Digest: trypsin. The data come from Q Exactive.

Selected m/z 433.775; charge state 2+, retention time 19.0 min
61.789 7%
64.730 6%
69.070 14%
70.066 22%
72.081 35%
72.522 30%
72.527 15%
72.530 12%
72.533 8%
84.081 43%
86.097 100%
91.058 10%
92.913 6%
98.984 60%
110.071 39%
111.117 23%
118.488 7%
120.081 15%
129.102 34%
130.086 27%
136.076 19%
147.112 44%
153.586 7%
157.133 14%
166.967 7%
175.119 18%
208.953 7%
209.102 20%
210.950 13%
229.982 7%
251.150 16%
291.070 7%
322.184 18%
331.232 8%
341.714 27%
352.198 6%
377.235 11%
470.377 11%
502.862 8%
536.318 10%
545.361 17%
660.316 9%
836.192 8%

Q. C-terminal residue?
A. It is lysine (K).

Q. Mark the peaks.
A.
- 84.081: immonium K-NH3
- 86.097: immonium L/I
- 110.071: immonium H
- 129.102: y1-H2O+
- 130.086: y1-NH3+
- 147.112: y1+
- 157.133: a2+
- 322.184: b3+
- 331.232: y3+
- 341.714: y6++
- 352.198: int. HLT
- 377.235: y7++
- 536.318: b5+
- 545.361: y5+

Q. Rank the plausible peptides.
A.
- IAHLTALK, probability 0.98

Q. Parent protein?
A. Chlorite dismutase (cld1, A0A0K2GA28), residues 95 to 102.

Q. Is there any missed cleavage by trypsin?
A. None.

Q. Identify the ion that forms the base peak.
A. m/z 86.097 corresponds to immonium L/I, i.e. the immonium ion of leucine or isoleucine.

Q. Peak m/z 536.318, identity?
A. m/z 536.318 = b5+; the first 5 residues (IAHLT), charge 1+.